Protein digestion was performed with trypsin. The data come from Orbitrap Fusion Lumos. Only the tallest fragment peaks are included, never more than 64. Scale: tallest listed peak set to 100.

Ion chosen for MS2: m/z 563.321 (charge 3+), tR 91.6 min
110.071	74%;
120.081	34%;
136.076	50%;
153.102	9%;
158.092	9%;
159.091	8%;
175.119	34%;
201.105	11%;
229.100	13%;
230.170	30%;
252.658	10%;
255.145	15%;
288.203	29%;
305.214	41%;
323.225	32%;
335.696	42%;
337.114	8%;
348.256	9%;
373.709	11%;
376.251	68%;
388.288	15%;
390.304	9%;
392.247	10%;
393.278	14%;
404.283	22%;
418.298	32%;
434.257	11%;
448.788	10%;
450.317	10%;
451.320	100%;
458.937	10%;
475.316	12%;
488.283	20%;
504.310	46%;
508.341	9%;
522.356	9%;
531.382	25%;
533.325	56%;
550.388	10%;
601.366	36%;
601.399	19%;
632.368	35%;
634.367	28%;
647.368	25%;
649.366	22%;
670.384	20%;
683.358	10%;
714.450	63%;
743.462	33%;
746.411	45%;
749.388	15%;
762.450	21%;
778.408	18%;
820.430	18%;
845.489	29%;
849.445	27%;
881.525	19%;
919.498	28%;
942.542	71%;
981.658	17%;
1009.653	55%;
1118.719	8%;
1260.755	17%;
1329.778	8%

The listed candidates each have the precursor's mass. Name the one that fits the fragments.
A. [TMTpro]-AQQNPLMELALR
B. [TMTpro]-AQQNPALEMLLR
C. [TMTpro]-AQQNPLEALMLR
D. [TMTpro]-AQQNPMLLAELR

The answer is [TMTpro]-AQQNPMLLAELR, option D. Per candidate, the matched b and y ions number 9 for A, 8 for B, 8 for C and 11 for D.

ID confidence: 99%
Annotated peaks: y1-NH3 (158.092) | y1 (175.119) | y2 (288.203) | whole tag (305.214) | a1 (348.256) | b1 (376.251) | y4 (488.283) | b2 (504.310) | y5 (601.366) | b3 (632.368) | y6 (714.450) | b4 (746.411) | y7 (845.489) | y8 (942.542)